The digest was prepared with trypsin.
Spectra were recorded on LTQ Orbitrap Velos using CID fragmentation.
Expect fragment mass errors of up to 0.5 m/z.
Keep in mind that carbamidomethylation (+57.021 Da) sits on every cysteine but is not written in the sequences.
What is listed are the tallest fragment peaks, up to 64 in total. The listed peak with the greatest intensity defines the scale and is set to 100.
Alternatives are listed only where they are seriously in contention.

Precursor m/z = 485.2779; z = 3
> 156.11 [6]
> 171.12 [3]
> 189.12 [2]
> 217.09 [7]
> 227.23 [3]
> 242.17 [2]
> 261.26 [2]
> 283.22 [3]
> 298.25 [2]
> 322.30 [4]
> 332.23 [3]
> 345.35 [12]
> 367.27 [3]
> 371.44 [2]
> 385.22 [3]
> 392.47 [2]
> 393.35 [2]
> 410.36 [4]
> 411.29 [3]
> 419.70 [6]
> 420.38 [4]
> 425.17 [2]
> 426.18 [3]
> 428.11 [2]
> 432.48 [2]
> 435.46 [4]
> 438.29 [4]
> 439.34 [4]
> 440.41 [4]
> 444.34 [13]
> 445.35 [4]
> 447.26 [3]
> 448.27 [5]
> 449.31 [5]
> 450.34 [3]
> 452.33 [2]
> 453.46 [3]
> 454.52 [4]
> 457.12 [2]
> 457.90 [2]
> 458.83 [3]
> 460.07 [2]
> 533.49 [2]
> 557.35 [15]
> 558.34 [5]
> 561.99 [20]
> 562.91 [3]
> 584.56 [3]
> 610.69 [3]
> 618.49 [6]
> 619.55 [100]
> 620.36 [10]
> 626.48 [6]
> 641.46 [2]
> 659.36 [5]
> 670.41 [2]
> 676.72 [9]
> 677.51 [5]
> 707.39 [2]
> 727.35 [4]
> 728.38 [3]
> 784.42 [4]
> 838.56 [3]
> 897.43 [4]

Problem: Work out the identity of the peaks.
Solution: 345.35 is y3 +PTK; 444.34 is y4 +V; 557.35 is y5 +I; 670.41 is y6 +I; 838.56 is y8 +PA; 533.49 is y10^2 +VK; 561.99 is y11^2 +G; 619.55 is y12^2 +D; 676.72 is y13^2 +D; 217.09 is b2 +TD; 784.42 is b8; 897.43 is b9 +I; 189.12 is a2; 445.35 is y4+i; 558.34 is y5+i

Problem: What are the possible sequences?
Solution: TDDGVKPAIIVPTK
Est. probability: 99%
Other contenders: none found

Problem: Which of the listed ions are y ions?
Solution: y3, y4, y5, y6, y8, y10, y11, y12 and y13.

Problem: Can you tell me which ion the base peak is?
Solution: m/z 619.55 corresponds to y12^2, i.e. the last 12 residues (DGVKPAIIVPTK), charge 2+.

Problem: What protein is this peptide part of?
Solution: Quinoprotein glucose dehydrogenase (gcd, Q88MX4), residues 499 to 512.

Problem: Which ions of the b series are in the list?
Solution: b2, b8 and b9.